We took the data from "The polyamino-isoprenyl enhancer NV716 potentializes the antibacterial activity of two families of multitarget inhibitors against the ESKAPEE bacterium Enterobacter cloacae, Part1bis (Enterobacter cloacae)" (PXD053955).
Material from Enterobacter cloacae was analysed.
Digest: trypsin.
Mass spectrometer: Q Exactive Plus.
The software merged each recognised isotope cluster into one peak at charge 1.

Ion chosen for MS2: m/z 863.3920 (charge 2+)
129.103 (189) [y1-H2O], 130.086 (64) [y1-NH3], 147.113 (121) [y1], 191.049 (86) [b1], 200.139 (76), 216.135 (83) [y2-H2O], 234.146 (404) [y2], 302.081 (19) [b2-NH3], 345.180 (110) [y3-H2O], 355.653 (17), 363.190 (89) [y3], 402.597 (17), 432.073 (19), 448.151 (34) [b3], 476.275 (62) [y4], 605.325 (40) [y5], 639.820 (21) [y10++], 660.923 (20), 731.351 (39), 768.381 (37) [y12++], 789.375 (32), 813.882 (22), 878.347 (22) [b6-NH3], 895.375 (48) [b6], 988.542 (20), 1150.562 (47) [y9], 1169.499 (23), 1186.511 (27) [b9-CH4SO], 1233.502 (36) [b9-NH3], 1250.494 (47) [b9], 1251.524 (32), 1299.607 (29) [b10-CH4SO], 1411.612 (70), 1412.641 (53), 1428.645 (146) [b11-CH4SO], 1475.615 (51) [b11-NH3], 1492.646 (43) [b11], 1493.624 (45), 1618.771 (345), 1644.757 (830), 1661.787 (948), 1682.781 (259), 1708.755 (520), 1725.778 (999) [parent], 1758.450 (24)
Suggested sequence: (carb)-M(ox)QEQYRPEEIESK (90%)
Molecular formula: C71H112N20O28S; Error: +1.1 ppm; Bonds covered: 9 of 12; Precursor neutral mass: 1724.769 Da; Order not fixed by the main ion series: Q2-E3, Y5-R6, P7-E8